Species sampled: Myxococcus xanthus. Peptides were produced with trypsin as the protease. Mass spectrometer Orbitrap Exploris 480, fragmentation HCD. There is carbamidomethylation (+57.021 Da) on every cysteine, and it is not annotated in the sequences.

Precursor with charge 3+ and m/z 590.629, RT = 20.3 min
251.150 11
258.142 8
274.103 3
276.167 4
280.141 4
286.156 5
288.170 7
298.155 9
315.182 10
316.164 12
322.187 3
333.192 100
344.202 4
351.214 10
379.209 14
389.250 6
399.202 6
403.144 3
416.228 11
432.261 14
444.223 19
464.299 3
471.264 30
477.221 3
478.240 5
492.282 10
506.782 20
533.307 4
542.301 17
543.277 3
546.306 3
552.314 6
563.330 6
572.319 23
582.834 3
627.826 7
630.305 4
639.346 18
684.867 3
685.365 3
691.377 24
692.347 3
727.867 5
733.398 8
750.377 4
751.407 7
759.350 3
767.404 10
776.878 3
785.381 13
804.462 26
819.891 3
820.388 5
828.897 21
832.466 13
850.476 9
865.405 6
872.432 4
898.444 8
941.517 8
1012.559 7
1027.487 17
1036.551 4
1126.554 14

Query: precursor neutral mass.
1768.865 Da, the result of (m/z minus 1.00728) times 3.

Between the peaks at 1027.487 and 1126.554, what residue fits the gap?
The spacing comes out at 99.067. That corresponds to valine (V), residue mass 99.068.

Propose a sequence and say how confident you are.
LSDAEKVEMQSYITR
Conf.: firm

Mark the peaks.
ion	m/z
internal-SDA	274.103
y2	276.167
y3	389.250
internal-SDAE	403.144
y4	552.314
y10(2+)	627.826
y5	639.346
y11(2+)	692.347
y12(2+)	727.867
y6-NH3	750.377
y6	767.404
y13(2+)	785.381
y14-H2O(2+)	819.891
y14-NH3(2+)	820.388
y14(2+)	828.897
b8	872.432
y7	898.444
y8	1027.487
y9	1126.554

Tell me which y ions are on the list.
y2, y3, y4, y5, y6, y7, y8, y9, y10, y11, y12, y13 and y14.